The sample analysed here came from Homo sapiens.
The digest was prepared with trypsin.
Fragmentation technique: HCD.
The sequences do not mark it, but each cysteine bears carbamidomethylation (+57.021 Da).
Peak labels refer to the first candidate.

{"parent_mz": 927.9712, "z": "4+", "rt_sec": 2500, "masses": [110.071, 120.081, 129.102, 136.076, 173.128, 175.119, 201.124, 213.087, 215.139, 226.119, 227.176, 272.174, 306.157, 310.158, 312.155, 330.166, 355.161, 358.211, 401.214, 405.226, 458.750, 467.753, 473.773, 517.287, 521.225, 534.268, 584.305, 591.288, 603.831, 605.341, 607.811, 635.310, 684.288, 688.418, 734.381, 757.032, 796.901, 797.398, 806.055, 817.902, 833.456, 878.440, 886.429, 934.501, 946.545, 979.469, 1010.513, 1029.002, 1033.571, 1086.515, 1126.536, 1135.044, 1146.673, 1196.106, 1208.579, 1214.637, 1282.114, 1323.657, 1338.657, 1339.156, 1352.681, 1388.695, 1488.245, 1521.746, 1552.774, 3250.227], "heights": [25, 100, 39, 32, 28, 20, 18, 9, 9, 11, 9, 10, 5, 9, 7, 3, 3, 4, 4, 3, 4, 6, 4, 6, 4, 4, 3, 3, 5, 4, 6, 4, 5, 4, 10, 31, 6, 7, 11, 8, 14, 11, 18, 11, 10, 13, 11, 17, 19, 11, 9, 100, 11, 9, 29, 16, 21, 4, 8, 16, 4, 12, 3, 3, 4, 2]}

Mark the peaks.
imm(H) (110.071), imm(F) (120.081), a2 (173.128), y1 (175.119), b2 (201.124), PD internal (213.087), TL internal (215.139), PAH internal (306.157), PDV internal (312.155), VET internal (330.166), y3-NH3 (358.211), VPAH internal (405.226), b9-H2O++ (458.750), b9++ (467.753), b10++ (517.287), PAHVE internal (534.268), y14+++ (591.288), b6 (605.341), b7 (734.381), y18+++ (757.032), y19+++ (806.055), y13++ (817.902), y14++ (886.429), b9 (934.501), y15++ (979.469), y16++ (1029.002), b10 (1033.571), y17++ (1086.515), y18-NH3++ (1126.536), y18++ (1135.044), y19++ (1208.579), y20++ (1282.114), y21++ (1338.657), y21++ 13C (1339.156), y24++ (1488.245), b26++ (1552.774)

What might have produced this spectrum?
TVPAHVETVVLFFPDVWHCLPTRSEWETLSR
Confidence: almost certain, 98%

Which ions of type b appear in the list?
b2, b6, b7, b9, b10 and b26.